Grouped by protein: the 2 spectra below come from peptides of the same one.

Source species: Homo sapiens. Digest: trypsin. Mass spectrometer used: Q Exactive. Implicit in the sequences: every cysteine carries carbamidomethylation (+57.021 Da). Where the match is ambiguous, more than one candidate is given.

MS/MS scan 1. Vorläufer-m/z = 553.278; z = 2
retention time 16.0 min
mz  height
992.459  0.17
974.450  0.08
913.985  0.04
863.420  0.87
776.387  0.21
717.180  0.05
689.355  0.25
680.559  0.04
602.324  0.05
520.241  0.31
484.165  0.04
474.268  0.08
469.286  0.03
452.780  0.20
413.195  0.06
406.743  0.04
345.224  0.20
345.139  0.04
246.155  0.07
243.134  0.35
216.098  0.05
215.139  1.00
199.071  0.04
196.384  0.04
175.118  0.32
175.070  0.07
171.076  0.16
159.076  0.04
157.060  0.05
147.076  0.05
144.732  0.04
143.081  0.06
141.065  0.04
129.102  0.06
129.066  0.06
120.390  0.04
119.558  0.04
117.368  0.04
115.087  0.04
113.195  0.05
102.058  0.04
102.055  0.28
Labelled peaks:
mz,ion
175.118,y1
246.155,y2
345.224,y3
474.268,y4
602.324,y5
689.355,y6
776.387,y7
863.420,y8
992.459,y9
243.134,b2
974.450,y9-H2O
215.139,a2
147.076,internal SS-CO
157.060,internal SS-H2O
175.070,internal SS
216.098,internal SQ
345.139,internal SQE
102.055,imm E
Call: LESSSQEVAR
Match probability: 0.99

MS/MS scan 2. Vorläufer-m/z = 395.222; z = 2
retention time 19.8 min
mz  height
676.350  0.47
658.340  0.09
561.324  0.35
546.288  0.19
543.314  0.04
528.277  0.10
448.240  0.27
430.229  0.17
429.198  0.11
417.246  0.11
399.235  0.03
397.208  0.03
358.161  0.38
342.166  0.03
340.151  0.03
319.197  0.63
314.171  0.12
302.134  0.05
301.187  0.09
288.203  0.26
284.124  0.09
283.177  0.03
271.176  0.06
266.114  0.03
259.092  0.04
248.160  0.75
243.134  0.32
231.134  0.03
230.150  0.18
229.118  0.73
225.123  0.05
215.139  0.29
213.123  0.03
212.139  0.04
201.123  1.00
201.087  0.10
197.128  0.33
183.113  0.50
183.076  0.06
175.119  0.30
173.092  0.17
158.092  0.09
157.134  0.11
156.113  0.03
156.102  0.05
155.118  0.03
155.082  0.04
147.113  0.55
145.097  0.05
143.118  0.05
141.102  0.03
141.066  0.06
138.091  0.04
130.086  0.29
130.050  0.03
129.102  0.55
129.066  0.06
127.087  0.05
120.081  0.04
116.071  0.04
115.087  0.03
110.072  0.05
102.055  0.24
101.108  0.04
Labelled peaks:
mz,ion
147.113,y1
248.160,y2
319.197,y3
448.240,y4
561.324,y5
676.350,y6
229.118,b2
129.102,y1-H2O
130.086,y1-NH3
230.150,y2-H2O
231.134,y2-NH3
301.187,y3-H2O
430.229,y4-H2O
543.314,y5-H2O
658.340,y6-H2O
201.123,a2
145.097,internal AT-CO
155.082,internal AT-H2O
173.092,internal AT
183.076,internal EA-H2O
201.087,internal EA
215.139,internal LE-CO
225.123,internal LE-H2O
243.134,internal LE
284.124,internal EAT-H2O
302.134,internal EAT
314.171,internal LEA
340.151,internal DLE-H2O
358.161,internal DLE
429.198,internal DLEA
101.108,imm K
102.055,imm E
Call: LDLEATK
Match probability: 0.99

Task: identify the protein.
Myocilin (MYOC, Q99972).

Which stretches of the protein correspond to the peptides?
LDLEATK (83-89), LESSSQEVAR (170-179).

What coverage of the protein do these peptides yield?
17 of 504 residues, which is 3%.